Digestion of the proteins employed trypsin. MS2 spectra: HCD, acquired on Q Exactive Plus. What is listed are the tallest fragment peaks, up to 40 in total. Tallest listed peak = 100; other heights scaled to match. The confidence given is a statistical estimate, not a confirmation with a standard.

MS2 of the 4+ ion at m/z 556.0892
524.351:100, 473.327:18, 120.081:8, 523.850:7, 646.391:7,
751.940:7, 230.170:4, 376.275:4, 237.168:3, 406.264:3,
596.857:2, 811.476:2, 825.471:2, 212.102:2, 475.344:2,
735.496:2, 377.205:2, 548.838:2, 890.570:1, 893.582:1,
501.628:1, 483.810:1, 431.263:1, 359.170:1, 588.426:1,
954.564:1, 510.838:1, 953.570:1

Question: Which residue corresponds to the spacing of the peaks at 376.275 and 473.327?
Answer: The gap equals 97.052 and corresponds to proline (P), which has a residue mass of 97.053.

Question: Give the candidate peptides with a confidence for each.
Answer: [TMT6plex]-LHEK[TMT6plex]PEVPNFVPK[TMT6plex]
Confidence: very strong

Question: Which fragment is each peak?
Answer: 473.327 is y2, 120.081 is imm F, 646.391 is b7(2+), 751.940 is b9(2+), 230.170 is whole tag, 376.275 is y1, 237.168 is y2(2+), 596.857 is b6(2+), 825.471 is b10(2+), 501.628 is b9(3+), 483.810 is b4(2+), 431.263 is b7(3+), 359.170 is PNF internal